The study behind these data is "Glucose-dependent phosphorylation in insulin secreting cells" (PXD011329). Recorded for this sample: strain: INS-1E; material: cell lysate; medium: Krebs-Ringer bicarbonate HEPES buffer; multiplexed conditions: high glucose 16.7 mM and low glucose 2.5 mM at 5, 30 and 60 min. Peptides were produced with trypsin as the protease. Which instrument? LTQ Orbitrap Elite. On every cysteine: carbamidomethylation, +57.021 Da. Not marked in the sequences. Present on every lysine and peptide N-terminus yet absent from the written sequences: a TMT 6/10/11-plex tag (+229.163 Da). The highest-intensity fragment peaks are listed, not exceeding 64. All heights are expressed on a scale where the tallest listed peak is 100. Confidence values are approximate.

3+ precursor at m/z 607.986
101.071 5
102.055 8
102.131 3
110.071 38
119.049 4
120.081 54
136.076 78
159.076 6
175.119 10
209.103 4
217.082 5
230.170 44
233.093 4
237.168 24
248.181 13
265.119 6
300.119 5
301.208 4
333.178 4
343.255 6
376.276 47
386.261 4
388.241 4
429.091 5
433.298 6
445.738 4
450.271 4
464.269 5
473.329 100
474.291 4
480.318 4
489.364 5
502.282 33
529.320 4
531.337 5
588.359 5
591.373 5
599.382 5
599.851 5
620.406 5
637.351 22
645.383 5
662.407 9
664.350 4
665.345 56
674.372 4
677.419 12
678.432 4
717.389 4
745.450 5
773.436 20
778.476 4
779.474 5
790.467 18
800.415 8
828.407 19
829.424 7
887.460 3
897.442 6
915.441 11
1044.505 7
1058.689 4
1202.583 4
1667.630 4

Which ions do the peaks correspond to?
[(376.28, "y1 +K"), (473.33, "y2 +P"), (237.17, "y2(2+)"), (677.42, "y4 +GF"), (388.24, "b2 +GT"), (502.28, "b3 +N"), (665.35, "b4 +Y"), (828.41, "b5 +Y"), (915.44, "b6 +S"), (474.29, "a3"), (637.35, "a4"), (800.42, "a5"), (159.08, "int(TG)"), (217.08, "int(SE)"), (102.06, "E immonium"), (120.08, "F immonium"), (136.08, "Y immonium"), (230.17, "cleaved tag")]

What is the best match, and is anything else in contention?
GTNYYSETGFPK
Confidence: confident
Could also be: none